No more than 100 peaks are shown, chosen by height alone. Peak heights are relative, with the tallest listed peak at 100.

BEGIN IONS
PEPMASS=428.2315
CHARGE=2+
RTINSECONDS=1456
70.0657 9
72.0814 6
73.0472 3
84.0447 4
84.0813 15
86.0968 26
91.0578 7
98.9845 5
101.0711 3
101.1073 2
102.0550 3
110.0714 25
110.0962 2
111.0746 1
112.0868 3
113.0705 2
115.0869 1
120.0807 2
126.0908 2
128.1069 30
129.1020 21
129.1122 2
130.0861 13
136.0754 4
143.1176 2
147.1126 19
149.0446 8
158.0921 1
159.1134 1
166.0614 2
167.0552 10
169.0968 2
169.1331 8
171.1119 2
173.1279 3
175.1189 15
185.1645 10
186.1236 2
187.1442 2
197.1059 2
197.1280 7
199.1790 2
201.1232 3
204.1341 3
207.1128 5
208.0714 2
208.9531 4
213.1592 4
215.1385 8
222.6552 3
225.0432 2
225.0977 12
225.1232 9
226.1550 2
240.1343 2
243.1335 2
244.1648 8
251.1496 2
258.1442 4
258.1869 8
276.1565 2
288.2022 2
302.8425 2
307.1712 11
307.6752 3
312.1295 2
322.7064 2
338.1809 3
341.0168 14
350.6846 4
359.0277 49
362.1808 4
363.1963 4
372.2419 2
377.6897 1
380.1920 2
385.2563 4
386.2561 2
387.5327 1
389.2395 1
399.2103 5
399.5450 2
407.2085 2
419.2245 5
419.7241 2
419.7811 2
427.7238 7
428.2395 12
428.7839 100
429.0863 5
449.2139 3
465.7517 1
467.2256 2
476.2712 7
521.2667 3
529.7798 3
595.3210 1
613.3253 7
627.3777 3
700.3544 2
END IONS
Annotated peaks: 84.0447 (Imm-E-H2O) | 84.0813 (Imm-K-NH3) | 86.0968 (Imm-L/I) | 101.1073 (Imm-K) | 102.0550 (Imm-E) | 110.0714 (Imm-H) | 111.0746 (Imm-H 13C) | 128.1069 (a1) | 129.1020 (y1-H2O) | 129.1122 (a1 13C) | 130.0861 (y1-NH3) | 147.1126 (y1) | 215.1385 (a2) | 225.1232 (b2-H2O) | 243.1335 (b2) | 258.1442 (y2-H2O) | 276.1565 (y2) | 307.1712 (y5++) | 307.6752 (y5++ 13C) | 312.1295 (int SHS) | 338.1809 (int HSI) | 350.6846 (y6++) | 362.1808 (b3-H2O) | 380.1920 (b3) | 389.2395 (y3) | 419.2245 (precursor-H2O++) | 419.7241 (precursor-H2O++ 13C) | 449.2139 (b4-H2O) | 467.2256 (b4) | 476.2712 (y4) | 595.3210 (y5-H2O) | 613.3253 (y5) | 700.3544 (y6)
Putative peptide: (+42.01)-LSHSIEK
ID confidence: very likely, 90%
Modifications: acetylation on the N-terminus; Monoisotopic mass: 854.4498 Da; Precursor mass error: -1.6 ppm; Intensity explained: 37%; Bond coverage: 6 of 6; Species: Mus musculus; Precursor neutral mass: 854.448 Da; Residues the ladder does not order: none

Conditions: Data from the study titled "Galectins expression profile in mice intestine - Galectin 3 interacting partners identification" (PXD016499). The material is from Mus musculus. Sample details: strain: C57BL/6; material: jejunum enterocytes. Digestion of the proteins employed trypsin. Fragmentation used: HCD.